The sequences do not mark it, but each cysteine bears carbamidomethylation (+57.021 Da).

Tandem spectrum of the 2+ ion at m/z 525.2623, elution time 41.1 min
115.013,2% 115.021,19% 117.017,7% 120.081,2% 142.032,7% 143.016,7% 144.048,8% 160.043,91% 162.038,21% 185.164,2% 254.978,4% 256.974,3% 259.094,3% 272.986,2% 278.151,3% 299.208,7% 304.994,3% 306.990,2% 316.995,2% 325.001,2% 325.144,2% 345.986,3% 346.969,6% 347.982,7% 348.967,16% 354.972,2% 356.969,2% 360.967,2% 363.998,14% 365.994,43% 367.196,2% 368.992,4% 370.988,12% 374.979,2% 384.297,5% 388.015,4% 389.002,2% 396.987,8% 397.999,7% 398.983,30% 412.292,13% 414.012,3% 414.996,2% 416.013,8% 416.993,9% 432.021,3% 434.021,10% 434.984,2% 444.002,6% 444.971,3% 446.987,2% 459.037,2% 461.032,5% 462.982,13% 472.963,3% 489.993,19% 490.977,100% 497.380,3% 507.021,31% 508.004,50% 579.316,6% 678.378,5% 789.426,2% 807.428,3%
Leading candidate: (ac)-AEEVSTLMK
Conf.: 90%
PTMs: acetylation on the N-terminus; Share of listed intensity explained: 3%; Bond coverage: 4 of 8; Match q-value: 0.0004; Source protein: 7-methylguanosine phosphate-specific 5'-nucleotidase (NT5C3B, Q969T7); Protein positions: 2-10; Protein's organism: Homo sapiens; Residues the ladder does not order: A1-E2, S5-L7, M8-K9
Assigned peaks: 278.151 is y2 | 579.316 is y5 | 678.378 is y6 | 807.428 is y7 | 789.426 is y7-H2O

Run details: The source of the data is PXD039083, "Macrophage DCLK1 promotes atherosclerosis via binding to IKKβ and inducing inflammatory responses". Sample: Homo sapiens. Cleaved with trypsin. Instrument: Q Exactive Plus (fragmentation by HCD).